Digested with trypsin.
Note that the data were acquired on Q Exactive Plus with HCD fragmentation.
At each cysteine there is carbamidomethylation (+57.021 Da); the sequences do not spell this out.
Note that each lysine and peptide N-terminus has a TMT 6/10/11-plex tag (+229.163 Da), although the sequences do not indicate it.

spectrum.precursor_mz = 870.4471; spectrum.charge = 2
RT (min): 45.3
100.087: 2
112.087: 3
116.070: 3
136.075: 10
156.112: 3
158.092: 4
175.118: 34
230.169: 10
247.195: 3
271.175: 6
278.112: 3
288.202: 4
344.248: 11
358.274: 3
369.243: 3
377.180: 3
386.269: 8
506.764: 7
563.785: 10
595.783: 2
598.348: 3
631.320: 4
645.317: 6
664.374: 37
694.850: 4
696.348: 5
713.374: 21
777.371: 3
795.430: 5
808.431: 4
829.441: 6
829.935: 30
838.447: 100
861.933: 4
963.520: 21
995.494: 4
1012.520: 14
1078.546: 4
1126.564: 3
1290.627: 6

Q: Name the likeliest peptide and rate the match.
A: RM(+15.99)EDALDNYVIR [very high]

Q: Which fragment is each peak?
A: y1 = 175.118, y2 = 288.202, y5 = 664.374, y8 = 963.520, y9 = 1078.546, b1 = 386.269, b4 = 777.371, b8^2 = 595.783, y1-NH3 = 158.092, y2-NH3 = 271.175, y11-CH4SO = 1290.627, b3-CH4SO = 598.348, b3-NH3 = 645.317, b4-CH4SO = 713.374, b7-CH4SO = 1012.520, b8-CH4SO = 1126.564, a1 = 358.274, prec-CH4SO^2 = 838.447, prec-NH3^2 = 861.933, int NYV = 377.180, immonium R-NH3 = 112.087, immonium Y = 136.075, whole tag = 230.169